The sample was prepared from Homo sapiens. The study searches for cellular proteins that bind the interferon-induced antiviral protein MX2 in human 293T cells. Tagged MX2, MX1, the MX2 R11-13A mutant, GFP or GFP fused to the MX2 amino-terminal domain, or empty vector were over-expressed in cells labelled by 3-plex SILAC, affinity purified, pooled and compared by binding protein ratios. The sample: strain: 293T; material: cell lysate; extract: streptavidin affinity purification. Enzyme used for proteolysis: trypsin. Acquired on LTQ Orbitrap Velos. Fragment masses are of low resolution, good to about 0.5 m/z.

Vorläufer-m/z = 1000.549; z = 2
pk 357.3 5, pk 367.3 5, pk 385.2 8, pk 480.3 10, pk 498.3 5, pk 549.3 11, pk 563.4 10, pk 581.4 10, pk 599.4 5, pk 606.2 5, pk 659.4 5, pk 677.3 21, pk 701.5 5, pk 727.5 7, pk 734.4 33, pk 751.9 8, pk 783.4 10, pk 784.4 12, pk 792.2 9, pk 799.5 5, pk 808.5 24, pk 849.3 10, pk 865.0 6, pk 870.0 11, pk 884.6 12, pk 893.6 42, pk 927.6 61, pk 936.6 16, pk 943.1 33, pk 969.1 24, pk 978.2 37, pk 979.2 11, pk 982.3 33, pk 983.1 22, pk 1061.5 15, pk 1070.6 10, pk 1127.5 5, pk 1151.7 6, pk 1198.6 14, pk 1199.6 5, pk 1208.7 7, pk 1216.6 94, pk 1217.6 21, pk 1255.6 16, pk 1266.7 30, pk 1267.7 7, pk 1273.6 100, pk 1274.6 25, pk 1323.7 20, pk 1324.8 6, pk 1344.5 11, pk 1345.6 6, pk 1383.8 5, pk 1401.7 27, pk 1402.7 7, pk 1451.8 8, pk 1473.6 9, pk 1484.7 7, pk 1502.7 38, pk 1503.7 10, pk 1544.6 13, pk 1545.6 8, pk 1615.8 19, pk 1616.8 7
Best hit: TIGILTKPDLVD[Carbamidomethyl]KGTEDK, 0.35; or TIGILTKPDLVDKGTE[Carbamidomethyl]DK, 0.20; or TIGILTKPDLVDK[Carbamidomethyl]GTEDK, 0.10; or TIGILTK[Carbamidomethyl]PDLVDKGTEDK, 0.05
Fragment ions, assuming the first: 1273.6 -> y11; 927.6 -> b17²⁺; 893.6 -> y16²⁺; 1502.7 -> y13; 1401.7 -> y12; 1274.6 -> y11 isotope; 808.5 -> y14²⁺; 677.3 -> y6; 1323.7 -> b12; 1615.8 -> y14; 1255.6 -> y11-H2O; 1061.5 -> y9; 884.6 -> y16-H2O²⁺; 549.3 -> y5; 870.0 -> b16²⁺; 480.3 -> b5-H2O; 1503.7 -> y13 isotope; 849.3 -> y7; 581.4 -> b6-H2O; 1451.8 -> b13; 385.2 -> b4; 751.9 -> y13²⁺; 1402.7 -> y12 isotope; 1484.7 -> y13-H2O; 727.5 -> b7; 1616.8 -> y14 isotope; 865.0 -> y15²⁺; 1324.8 -> b12 isotope; 1151.7 -> b11; 1383.8 -> y12-H2O; 367.3 -> b4-H2O; 498.3 -> b5; 599.4 -> b6; 357.3 -> a4; 799.5 -> y14-H2O²⁺; 701.5 -> y12²⁺; 659.4 -> y6-H2O